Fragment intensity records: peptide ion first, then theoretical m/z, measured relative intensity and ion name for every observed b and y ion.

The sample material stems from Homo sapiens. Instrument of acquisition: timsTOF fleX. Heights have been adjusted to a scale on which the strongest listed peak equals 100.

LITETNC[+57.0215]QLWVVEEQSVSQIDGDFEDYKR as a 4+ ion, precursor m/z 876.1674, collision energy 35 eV
736.836 = 84.9 y12 2+
786.370 = 86.0 y13 2+
829.886 = 59.1 y14 2+
893.916 = 97.8 y15 2+
958.437 = 66.7 y16 2+
960.445 = 54.8 b8
1022.958 = 81.7 y17 2+
1072.493 = 100.0 y18 2+
1073.530 = 68.8 b9
1122.027 = 31.2 y19 2+
1144.491 = 55.9 y9
1215.066 = 63.4 y20 2+
1259.609 = 11.8 b10
1271.608 = 50.5 y21 2+

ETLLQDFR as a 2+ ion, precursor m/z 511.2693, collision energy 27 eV
231.098 = 24.7 b2
322.187 = 19.3 y2
344.182 = 23.3 b3
437.214 = 48.3 y3
565.273 = 100.0 y4
678.357 = 54.4 y5
700.351 = 18.9 b6
791.441 = 69.2 y6
892.489 = 8.4 y7

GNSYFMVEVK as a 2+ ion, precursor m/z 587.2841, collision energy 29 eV
259.104 = 30.6 b3
375.224 = 30.6 y3
422.167 = 17.1 b4
474.292 = 41.1 y4
605.333 = 31.0 y5
752.401 = 33.7 y6
915.464 = 4.3 y7
1002.496 = 100.0 y8

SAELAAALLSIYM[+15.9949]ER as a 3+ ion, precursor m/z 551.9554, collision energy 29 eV
472.240 = 42.3 b5
614.260 = 41.0 y4
614.314 = 69.2 b7
727.344 = 100.0 y5
727.398 = 61.5 b8
814.376 = 60.3 y6
927.460 = 92.3 y7